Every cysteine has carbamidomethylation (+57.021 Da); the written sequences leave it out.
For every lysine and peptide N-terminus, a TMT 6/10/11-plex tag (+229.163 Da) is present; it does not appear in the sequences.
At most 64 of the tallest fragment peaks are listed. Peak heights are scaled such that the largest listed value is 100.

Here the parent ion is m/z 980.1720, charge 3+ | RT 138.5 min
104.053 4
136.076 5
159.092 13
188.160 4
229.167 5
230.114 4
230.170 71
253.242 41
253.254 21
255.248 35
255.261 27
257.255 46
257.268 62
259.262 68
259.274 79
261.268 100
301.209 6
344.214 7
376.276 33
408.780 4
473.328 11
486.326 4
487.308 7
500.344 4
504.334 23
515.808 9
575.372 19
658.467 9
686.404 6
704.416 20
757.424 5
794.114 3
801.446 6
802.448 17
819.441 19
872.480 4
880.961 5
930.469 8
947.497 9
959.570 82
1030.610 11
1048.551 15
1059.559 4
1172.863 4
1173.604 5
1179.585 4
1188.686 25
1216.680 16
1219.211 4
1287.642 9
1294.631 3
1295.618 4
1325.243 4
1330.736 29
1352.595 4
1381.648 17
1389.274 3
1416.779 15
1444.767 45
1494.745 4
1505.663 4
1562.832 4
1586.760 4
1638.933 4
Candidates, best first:
* AKWDAWNNLSDMTQDEAQK [very strong]
Mods: only the fixed ones
Elemental formula: C120[13C]12H203N30[15N]3O40S
Bonds covered: 17 of 18
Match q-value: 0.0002
From protein: Peroxisomal 3,2-trans-enoyl-CoA isomerase (MGAL_10B014158, A0A8B6FNX0)
Observed mass: 2937.494 Da
Residues whose order the peaks leave open: W3-D4
Peak annotations:
376.276: y1
504.334: y2
575.372: y3
704.416: y4
819.441: y5
947.497: y6
1048.551: y7
1179.585: y8
1294.631: y9
1381.648: y10
1494.745: y11
301.209: b1
658.467: b2
959.570: b4
1030.610: b5
515.808: b5++
1216.680: b6
1330.736: b7
1444.767: b8
486.326: y2-H2O
487.308: y2-NH3
686.404: y4-H2O
930.469: y6-NH3
1188.686: a6
1416.779: a8
104.053: M immonium
159.092: W immonium
230.170: tag ion

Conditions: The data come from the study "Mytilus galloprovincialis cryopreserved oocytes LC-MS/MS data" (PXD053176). Taxonomy: Mytilus galloprovincialis. The sample: material: oocytes; multiplexed conditions: seawater control, DMSO 1.5 M, ethylene glycol 1.5 M, each cryoprotectant with flash freezing or monitored slow freezing; fraction: 6. Protease: trypsin. The mass spectrometer was LTQ Orbitrap Elite.